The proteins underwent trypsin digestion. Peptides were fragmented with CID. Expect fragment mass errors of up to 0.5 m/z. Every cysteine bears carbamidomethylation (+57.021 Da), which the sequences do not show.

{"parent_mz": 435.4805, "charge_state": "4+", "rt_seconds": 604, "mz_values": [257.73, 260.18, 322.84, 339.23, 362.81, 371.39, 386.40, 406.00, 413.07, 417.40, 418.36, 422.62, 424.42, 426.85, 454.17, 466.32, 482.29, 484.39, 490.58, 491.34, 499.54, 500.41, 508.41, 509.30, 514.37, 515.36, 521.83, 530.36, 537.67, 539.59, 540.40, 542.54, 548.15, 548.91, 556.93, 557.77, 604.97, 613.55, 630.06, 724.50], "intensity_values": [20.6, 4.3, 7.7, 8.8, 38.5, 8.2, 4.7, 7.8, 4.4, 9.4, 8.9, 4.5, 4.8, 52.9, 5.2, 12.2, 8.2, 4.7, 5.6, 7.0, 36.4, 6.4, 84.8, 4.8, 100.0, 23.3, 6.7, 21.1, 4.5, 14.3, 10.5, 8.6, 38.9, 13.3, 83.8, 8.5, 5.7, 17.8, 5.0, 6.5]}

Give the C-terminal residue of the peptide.
Lysine, symbol K.

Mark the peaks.
417.40 is y3, 514.37 is y4, 257.73 is y4++, 724.50 is y6, 362.81 is y6++, 484.39 is y8++, 630.06 is y10++, 542.54 is y13+++, 322.84 is b5++, 508.41 is b8++, 339.23 is b8+++, 556.93 is b9++, 613.55 is b10++, 515.36 is y4 iso1

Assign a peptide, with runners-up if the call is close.
1) NKHTYQNEPLPNRK	near certain

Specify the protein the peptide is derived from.
Uncharacterized protein (NWMN_1631, A0A0H3KH29), residues 13 to 26.

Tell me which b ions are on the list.
b5, b8, b9 and b10.

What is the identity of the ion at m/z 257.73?
m/z 257.73: y4++, the last 4 residues (PNRK), charge 2+.